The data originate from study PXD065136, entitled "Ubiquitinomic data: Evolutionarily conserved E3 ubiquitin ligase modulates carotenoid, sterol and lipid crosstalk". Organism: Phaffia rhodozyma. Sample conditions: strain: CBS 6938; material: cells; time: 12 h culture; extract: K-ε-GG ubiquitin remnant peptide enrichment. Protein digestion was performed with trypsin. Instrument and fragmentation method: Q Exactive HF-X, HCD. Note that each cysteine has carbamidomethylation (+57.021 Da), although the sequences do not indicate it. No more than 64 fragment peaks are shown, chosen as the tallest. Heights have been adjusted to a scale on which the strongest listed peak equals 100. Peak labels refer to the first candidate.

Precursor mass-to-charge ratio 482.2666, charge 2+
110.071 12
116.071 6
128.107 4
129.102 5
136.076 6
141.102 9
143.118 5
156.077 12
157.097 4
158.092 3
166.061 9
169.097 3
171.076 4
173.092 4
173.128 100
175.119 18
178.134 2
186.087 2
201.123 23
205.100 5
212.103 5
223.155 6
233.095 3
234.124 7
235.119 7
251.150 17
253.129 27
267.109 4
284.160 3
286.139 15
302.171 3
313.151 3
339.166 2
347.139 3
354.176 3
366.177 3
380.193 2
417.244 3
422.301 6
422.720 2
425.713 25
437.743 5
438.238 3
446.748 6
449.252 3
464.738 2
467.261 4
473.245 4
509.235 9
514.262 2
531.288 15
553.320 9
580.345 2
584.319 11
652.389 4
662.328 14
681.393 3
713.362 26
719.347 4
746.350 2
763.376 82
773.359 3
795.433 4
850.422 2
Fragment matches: 253.129 -> y2; 156.077 -> y1; 110.071 -> immonium H; 141.102 -> a2; 235.119 -> y2-H2O; 446.748 -> y8^2; 437.743 -> y8-H2O^2; 467.261 -> y4; 795.433 -> y7; 169.097 -> b2; 681.393 -> y6; 354.176 -> y3; 438.238 -> y8-NH3^2; 366.177 -> b4-H2O; 449.252 -> y4-H2O; 580.345 -> y5
Ranking:
- APNTILTPH 99%
Mods: none | Formula: C43H70N12O13 | Calculated monoisotopic mass: 962.5185 Da | Error: +0.1 ppm | Explained intensity: 17% | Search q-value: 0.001 | From protein: phosphoglycerate dehydrogenase (A0A0F7SJS4) | Organism: Phaffia rhodozyma | Measured neutral mass: 962.519 Da